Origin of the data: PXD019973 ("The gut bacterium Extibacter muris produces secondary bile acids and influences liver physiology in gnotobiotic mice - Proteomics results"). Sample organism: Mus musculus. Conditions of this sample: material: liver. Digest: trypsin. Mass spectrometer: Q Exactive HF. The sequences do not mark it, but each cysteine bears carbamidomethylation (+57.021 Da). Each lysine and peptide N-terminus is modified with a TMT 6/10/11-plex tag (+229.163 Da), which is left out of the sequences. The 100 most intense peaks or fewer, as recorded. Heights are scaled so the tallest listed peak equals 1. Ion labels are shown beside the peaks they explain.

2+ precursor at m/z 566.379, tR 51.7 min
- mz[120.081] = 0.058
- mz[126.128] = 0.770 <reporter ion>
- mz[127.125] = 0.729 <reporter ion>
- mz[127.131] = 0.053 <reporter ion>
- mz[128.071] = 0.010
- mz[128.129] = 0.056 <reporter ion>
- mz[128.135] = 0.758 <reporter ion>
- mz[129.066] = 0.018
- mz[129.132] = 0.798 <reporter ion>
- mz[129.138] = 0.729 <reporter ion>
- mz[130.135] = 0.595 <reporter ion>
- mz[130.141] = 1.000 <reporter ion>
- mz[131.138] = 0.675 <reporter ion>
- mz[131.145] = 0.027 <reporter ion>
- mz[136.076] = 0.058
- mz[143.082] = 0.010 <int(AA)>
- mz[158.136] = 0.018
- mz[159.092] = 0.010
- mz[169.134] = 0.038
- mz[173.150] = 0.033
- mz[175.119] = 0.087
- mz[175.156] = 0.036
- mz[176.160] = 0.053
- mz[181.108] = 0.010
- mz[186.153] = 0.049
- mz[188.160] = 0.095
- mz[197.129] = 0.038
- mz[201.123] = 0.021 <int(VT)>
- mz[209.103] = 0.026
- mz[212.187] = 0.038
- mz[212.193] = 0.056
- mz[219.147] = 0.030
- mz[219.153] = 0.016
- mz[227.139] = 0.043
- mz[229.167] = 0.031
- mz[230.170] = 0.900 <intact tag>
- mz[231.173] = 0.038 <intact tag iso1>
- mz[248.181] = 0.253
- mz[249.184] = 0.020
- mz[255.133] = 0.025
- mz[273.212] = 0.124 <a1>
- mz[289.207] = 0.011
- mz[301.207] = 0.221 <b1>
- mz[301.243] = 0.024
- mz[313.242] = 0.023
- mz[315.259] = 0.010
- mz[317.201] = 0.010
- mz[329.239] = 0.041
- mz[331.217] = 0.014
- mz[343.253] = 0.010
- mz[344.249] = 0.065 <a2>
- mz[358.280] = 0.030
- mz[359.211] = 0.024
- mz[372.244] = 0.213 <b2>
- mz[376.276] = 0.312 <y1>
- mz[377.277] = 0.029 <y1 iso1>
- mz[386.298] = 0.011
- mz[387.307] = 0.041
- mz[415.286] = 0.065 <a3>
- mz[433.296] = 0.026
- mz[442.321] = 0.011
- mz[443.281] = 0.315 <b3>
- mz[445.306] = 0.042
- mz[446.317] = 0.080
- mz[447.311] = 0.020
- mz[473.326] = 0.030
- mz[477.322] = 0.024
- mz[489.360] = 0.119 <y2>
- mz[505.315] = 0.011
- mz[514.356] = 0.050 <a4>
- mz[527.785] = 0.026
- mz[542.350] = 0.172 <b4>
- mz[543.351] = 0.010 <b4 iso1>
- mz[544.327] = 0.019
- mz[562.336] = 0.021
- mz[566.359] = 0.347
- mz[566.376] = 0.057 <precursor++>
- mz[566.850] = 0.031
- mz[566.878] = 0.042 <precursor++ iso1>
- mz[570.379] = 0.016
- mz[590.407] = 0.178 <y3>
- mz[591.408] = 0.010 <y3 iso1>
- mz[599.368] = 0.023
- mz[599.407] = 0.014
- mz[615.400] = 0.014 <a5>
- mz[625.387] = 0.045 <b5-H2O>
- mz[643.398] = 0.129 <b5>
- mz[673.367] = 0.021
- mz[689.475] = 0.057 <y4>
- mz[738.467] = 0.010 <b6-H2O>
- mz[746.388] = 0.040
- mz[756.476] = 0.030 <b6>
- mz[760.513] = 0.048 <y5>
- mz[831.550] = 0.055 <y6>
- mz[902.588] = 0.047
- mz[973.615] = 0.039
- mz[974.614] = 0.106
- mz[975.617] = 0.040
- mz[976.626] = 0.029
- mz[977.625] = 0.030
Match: AAAVTLK (0.99)
Chemical formula: C46[13C]8H96N10[15N]2O13
Calculated monoisotopic mass: 1130.7429 Da
Backbone bonds with an ion: 6 of 6
Organism: Mus musculus
Precursor neutral mass: 1130.743 Da